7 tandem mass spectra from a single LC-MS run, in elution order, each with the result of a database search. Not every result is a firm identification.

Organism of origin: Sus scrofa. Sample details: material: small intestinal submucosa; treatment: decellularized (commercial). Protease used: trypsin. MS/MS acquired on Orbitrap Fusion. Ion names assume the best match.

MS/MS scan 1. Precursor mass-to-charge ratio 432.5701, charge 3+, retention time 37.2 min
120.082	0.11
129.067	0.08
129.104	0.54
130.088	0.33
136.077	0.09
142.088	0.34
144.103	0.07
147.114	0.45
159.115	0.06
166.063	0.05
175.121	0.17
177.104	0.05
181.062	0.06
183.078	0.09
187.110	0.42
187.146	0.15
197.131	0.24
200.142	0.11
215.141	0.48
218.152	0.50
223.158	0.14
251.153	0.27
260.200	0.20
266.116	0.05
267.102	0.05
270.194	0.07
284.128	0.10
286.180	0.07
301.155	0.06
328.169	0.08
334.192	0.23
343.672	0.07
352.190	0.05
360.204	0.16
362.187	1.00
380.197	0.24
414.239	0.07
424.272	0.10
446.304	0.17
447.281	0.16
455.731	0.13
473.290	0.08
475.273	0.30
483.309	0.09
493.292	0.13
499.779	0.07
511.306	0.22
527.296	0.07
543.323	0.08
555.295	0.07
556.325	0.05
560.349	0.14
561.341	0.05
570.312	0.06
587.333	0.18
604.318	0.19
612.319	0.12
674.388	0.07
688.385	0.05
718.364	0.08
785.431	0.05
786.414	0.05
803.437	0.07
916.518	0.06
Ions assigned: y1-18 = 129.10; y1-17 = 130.09; y1 = 147.11; a2 = 215.14; y2 = 260.20; b3-18 = 362.19; b3 = 380.20; int. NK[Carboxymethyl]L = 414.24; y3 = 446.30; b4-18 = 475.27; y8^2 = 527.30; y4-17 = 543.32; y4 = 560.35; b5-18 = 604.32; y5 = 674.39; b6-18 = 718.36; y6-18 = 785.43; y6-17 = 786.41; y6 = 803.44; y7 = 916.52
What it could be:
* EIHLENNK[Carboxymethyl]LK - 75%
* something unlisted - 25%

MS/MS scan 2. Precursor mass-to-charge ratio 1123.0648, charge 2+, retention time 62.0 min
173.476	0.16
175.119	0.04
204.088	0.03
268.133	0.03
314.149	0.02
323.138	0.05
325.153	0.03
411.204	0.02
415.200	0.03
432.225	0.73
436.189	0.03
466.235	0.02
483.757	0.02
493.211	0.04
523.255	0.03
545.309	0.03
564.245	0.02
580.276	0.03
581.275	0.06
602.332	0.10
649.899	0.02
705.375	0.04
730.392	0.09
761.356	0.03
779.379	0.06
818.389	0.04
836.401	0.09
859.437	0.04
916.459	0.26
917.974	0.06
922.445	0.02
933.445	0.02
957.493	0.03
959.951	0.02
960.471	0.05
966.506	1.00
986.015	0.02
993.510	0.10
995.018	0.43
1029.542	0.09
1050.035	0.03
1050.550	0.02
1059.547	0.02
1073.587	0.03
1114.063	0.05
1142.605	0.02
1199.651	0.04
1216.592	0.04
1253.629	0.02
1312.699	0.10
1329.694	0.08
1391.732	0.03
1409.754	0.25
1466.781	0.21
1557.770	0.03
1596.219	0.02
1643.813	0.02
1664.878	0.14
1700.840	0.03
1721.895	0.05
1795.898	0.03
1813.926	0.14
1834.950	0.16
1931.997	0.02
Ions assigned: y1 = 175.12; int. GPP[Oxidation] = 268.13; b4 = 314.15; int. GPP[Oxidation]G = 325.15; b5 = 411.20; y4-17 = 415.20; y4 = 432.23; int. PP[Oxidation]GPT = 466.24; int. PP[Oxidation]GPTG = 523.26; y5 = 545.31; b7-17 = 564.25; b7 = 581.28; y6 = 602.33; y14^2 = 705.38; y7 = 730.39; b9 = 779.38; b10-18 = 818.39; b10 = 836.40; y8 = 859.44; y9 = 916.46; y19^2 = 917.97; b11 = 933.45; y20-18^2 = 957.49; y20^2 = 966.51; y21-18^2 = 986.02; y21^2 = 995.02; y10 = 1029.54; y22-18^2 = 1050.04; prec-18^2 = 1114.06; y12 = 1199.65; y13 = 1312.70; b15 = 1329.69; y14-18 = 1391.73; y14 = 1409.75; y15 = 1466.78; b18 = 1643.81; y17 = 1664.88; b19 = 1700.84; y18 = 1721.90; b20-18 = 1795.90; b20 = 1813.93; y19 = 1834.95; y20 = 1932.00
What it could be:
* GAQGPP[Oxidation]GPTGPP[Oxidation]GLIGEQGIP[Oxidation]GSR - 75%
* something unlisted - 25%

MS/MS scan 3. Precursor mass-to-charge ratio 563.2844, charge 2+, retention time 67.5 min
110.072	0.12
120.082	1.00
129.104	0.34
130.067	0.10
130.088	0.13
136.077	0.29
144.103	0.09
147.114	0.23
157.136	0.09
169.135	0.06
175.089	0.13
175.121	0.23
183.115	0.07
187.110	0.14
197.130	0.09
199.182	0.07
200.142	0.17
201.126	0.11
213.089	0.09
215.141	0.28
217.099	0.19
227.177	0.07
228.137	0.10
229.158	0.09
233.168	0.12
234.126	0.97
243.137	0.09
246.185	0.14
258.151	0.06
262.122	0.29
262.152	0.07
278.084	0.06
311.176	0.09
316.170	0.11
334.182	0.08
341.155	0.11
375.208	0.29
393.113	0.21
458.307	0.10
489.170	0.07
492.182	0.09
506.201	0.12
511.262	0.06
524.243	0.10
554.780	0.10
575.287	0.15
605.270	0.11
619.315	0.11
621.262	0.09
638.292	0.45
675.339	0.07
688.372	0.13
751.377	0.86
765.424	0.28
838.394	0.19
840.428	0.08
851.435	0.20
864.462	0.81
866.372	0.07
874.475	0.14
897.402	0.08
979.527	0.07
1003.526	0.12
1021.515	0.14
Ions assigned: imm. F = 120.08; y1-18 = 129.10; y1-17 = 130.09; y1 = 147.11; int. LL-28 = 199.18; int. LN-28 = 200.14; int. LL = 227.18; int. LN = 228.14; y2-17 = 229.16; a2 = 234.13; y2 = 246.19; b2 = 262.12; int. NM[Dioxidation] = 278.08; b3 = 375.21; int. NM[Dioxidation]D = 393.11; int. NM[Dioxidation]DV = 492.18; int. LNM[Dioxidation]D = 506.20; y4 = 524.24; prec-17^2 = 554.78; y5-17 = 621.26; y5 = 638.29; y6 = 751.38; y7 = 864.46
What it could be:
* NFLLNM[Dioxidation]DVK - 85%
* something unlisted - 15%
Modifications: dioxidation on M6

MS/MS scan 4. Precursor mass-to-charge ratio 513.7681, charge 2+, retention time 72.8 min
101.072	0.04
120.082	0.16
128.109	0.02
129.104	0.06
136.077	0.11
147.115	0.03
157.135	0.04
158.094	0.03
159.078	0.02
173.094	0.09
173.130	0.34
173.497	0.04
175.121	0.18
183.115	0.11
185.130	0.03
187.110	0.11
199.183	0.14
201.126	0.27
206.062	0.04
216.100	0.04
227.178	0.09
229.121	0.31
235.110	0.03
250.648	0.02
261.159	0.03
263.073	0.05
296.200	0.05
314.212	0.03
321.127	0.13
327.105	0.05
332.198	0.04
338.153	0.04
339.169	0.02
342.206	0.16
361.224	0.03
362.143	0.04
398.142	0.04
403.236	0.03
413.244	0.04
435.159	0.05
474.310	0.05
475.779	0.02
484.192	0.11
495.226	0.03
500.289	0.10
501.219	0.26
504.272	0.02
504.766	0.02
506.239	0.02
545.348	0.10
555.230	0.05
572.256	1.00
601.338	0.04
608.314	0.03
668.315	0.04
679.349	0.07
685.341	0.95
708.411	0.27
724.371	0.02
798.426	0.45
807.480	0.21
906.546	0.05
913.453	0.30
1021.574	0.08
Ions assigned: imm. Y = 136.08; int. LA-28 = 157.14; y1-17 = 158.09; y1 = 175.12; int. LA = 185.13; int. IL-28 = 199.18; a2 = 201.13; int. IL = 227.18; b2 = 229.12; int. AY = 235.11; a3 = 314.21; y2-17 = 321.13; int. YM[Dioxidation] = 327.11; y2 = 338.15; b3 = 342.21; int. AYM[Dioxidation] = 398.14; int. DILA = 413.24; y3-17 = 484.19; y3 = 501.22; prec-18^2 = 504.77; y4-17 = 555.23; y4 = 572.26; y5-17 = 668.32; y5 = 685.34; y6 = 798.43; y7 = 913.45
What it could be:
* LDILAYM[Dioxidation]R - 90%
Modifications: dioxidation on M7

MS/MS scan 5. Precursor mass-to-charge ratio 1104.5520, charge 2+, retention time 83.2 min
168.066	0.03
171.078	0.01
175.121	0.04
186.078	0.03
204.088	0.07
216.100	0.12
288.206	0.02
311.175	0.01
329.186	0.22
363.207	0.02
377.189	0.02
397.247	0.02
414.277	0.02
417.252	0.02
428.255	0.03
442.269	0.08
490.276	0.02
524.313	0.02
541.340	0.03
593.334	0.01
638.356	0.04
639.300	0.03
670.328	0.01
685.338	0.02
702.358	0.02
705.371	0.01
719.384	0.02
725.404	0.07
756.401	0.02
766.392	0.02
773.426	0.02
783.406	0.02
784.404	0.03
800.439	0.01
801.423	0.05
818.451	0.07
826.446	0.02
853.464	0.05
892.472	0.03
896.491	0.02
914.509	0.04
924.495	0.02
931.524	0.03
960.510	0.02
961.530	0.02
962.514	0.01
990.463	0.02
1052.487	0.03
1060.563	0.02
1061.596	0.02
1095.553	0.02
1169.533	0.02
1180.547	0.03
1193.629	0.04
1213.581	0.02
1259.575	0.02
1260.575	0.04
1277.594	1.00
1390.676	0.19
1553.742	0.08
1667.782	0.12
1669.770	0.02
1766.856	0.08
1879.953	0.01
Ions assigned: y1 = 175.12; b2 = 216.10; y2 = 288.21; b3-18 = 311.18; b3 = 329.19; int. VNY = 377.19; a4 = 414.28; y3 = 417.25; b4 = 442.27; b5-17 = 524.31; b5 = 541.34; b6-17 = 638.36; y10^2 = 639.30; b7-18 = 800.44; b7-17 = 801.42; b7 = 818.45; b8-17 = 914.51; b8 = 931.52; y8 = 1052.49; prec-18^2 = 1095.55; y9 = 1180.55; y10-18 = 1259.58; y10-17 = 1260.58; y10 = 1277.59; y11 = 1390.68; y12 = 1553.74; y13 = 1667.78; y14 = 1766.86; y15 = 1879.95
What it could be:
* TNLIVNYLPQNM[Dioxidation]TQEELR - 85%
* something unlisted - 15%
Modifications: dioxidation on M12

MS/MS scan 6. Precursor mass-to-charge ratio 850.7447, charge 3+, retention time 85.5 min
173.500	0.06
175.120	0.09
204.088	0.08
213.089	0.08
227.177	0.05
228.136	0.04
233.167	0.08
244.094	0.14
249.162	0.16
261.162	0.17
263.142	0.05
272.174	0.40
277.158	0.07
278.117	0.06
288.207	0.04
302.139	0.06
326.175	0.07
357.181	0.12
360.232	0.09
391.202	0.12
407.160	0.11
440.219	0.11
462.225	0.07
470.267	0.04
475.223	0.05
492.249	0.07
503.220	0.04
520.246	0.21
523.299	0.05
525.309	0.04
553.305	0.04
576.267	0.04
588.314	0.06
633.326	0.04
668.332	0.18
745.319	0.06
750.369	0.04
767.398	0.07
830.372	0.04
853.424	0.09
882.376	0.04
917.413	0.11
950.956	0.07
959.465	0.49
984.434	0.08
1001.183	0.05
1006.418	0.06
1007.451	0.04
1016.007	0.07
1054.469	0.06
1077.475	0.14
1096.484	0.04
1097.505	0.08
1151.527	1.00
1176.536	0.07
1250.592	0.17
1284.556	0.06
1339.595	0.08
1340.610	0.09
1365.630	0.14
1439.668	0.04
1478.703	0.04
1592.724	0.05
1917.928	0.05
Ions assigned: y1 = 175.12; int. PD = 213.09; int. IN = 228.14; int. NE = 244.09; a2 = 249.16; b2 = 277.16; int. YN = 278.12; int. IPD = 326.18; int. NEI = 357.18; b3 = 391.20; int. YNE = 407.16; int. PDIN = 440.22; a4 = 492.25; b4-17 = 503.22; b4 = 520.25; int. PDINL = 553.31; y9^2 = 576.27; b5 = 633.33; int. PDINLD = 668.33; y6 = 830.37; y14^2 = 853.42; y7 = 917.41; y16-17^2 = 950.96; y16^2 = 959.47; y17^2 = 1016.01; y8 = 1054.47; y9 = 1151.53; y10 = 1250.59; y11 = 1365.63; y12 = 1478.70; y16 = 1917.93
What it could be:
* IYNEIPDINLDVPHSYSM[Dioxidation]LER - 85%
* something unlisted - 15%
Modifications: dioxidation on M18

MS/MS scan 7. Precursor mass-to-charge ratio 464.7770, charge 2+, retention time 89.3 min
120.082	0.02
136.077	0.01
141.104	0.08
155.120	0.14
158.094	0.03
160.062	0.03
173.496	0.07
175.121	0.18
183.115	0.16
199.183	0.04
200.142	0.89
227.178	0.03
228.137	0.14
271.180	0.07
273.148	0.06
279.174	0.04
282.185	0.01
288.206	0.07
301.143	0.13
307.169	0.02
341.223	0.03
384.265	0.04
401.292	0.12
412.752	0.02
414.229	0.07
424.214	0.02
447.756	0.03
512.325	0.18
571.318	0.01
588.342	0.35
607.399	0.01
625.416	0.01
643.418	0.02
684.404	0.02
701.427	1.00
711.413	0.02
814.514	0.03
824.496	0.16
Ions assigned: no ion series assigned
What it could be: no peptide assigned